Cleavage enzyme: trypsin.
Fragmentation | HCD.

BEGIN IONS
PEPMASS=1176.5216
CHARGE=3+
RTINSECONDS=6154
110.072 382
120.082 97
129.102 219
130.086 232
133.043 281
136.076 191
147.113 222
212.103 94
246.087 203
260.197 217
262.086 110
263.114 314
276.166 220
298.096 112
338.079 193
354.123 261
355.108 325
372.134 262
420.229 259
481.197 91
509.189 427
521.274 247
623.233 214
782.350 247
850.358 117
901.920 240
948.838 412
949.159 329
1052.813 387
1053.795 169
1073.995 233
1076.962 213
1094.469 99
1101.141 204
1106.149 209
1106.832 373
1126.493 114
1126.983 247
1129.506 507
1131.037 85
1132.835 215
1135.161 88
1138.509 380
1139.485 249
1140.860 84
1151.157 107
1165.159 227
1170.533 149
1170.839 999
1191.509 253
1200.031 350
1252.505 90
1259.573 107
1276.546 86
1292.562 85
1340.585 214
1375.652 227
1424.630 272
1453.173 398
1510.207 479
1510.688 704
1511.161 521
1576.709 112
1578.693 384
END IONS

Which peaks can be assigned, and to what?
147.113 y1 +K | 260.197 y2 +L | 420.229 y3 +C(cam) | 521.274 y4 +T | 782.350 y6 +TC(cam) | 1129.506 y9 +PSY | 1276.546 y10 +F | 1375.652 y11 +V | 901.920 y15²⁺ | 1073.995 y18²⁺ +SQE | 1259.573 y21²⁺ +EEI | 1424.630 y24²⁺ +GLC(cam) | 1453.173 y25²⁺ +G | 1510.207 y26²⁺ +N | 1578.693 y27²⁺ +H | 1052.813 y27³⁺ | 1106.149 y28³⁺ +C(cam) | 1138.509 y29³⁺ +P | 212.103 b2 +NP | 372.134 b3 +C(cam) | 509.189 b4 +H | 623.233 b5 +N | 850.358 b8 +GGL | 1076.962 b19²⁺ | 1126.493 b20²⁺ +V | 1200.031 b21²⁺ +F | 129.102 y1-H2O | 130.086 y1-NH3 | 354.123 b3-H2O | 355.108 b3-NH3 | 1191.509 b21-NH3²⁺ | 481.197 a4 | 1170.533 prec-H2O³⁺ | 1170.839 prec-NH3³⁺ | 262.086 internal TC(cam) | 298.096 internal C(cam)H | 110.072 imm H | 120.082 imm F | 133.043 imm C(cam) | 136.076 imm Y

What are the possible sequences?
NPC(cam)HNGGLC(cam)EEISQEVRGDVFPSYTC(cam)TC(cam)LK (confident)